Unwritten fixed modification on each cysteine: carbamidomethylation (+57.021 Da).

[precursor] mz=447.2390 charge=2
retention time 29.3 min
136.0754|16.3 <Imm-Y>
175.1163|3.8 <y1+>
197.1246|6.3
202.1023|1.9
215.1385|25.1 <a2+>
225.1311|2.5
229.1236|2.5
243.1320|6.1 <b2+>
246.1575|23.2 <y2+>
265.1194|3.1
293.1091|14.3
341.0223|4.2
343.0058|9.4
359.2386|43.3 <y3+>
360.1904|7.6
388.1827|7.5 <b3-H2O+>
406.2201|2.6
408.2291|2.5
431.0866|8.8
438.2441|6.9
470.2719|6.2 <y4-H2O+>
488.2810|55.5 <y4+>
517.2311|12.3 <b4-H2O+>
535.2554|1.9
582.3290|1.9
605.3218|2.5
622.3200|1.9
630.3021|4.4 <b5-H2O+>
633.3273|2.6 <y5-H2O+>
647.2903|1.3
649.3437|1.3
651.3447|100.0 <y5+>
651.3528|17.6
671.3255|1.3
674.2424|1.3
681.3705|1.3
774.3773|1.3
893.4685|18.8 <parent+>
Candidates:
* EIYELAR, 0.98
PTMs: none
Formula: C40H64N10O13
Cleavages seen: 5 of 6
Observed mass: 892.463 Da

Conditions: Proteins were cut into peptides with trypsin.